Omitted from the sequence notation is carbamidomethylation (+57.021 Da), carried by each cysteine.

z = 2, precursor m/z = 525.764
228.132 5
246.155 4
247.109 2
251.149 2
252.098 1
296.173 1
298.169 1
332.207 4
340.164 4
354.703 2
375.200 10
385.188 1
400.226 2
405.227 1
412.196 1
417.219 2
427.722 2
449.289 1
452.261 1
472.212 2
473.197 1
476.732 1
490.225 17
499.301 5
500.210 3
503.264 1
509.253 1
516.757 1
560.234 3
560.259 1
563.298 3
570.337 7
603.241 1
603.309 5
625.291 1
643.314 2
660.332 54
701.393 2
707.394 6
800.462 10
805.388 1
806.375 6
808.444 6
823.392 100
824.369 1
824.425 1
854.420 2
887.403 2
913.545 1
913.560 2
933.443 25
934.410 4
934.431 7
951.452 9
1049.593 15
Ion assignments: 246.155 y2 +AR, 375.200 y3 +E, 490.225 y4 +D, 603.309 y5 +L, 660.332 y6 +G, 823.392 y7 +Y, 412.196 y7 2+, 951.452 y8 +Q, 228.132 b2 +VQ, 472.212 y4-H2O, 473.197 y4-NH3, 643.314 y6-NH3, 806.375 y7-NH3, 933.443 y8-H2O, 934.431 y8-NH3, 516.757 parent-H2O 2+
Peptide: VQYGLDEAR
Certainty: near certain, 99%
Molecular formula: C45H71N13O16
Calculated mass: 1049.5142 Da
Cleavages seen: 7 of 8
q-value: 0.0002
Protein's organism: Caulobacter vibrioides
Observed mass: 1049.513 Da
Peptide ends: one end was not made by the enzyme

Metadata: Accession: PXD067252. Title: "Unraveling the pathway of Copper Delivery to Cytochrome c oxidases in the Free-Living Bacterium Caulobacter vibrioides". The specimen is from Caulobacter vibrioides NA1000. Recorded for this sample: strain: NA1000; material: whole cells. Protease used: trypsin. Data were collected on timsTOF Pro.